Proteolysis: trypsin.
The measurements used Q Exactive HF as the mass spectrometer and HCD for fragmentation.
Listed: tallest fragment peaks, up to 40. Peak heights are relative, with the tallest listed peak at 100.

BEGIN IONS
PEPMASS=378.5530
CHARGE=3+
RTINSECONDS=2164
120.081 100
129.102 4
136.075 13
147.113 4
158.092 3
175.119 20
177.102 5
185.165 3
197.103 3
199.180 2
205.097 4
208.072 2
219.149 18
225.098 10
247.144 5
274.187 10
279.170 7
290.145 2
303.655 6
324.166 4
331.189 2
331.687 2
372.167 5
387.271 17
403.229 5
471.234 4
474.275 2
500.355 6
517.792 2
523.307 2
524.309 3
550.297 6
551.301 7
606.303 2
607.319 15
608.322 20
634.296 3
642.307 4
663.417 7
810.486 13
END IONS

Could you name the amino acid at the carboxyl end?
R (arginine).

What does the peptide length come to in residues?
Residue count: 9.

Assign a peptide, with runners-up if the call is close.
- VSHFYLLVR | firm, 99%

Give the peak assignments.
120.081 = imm. F | 136.075 = imm. Y | 158.092 = y1-NH3 | 175.119 = y1 | 197.103 = int SH-CO | 225.098 = int SH | 274.187 = y2 | 324.166 = b3 | 372.167 = int SHF | 387.271 = y3 | 471.234 = b4 | 474.275 = y7++ | 500.355 = y4 | 517.792 = y8++ | 606.303 = a5 | 634.296 = b5 | 663.417 = y5 | 810.486 = y6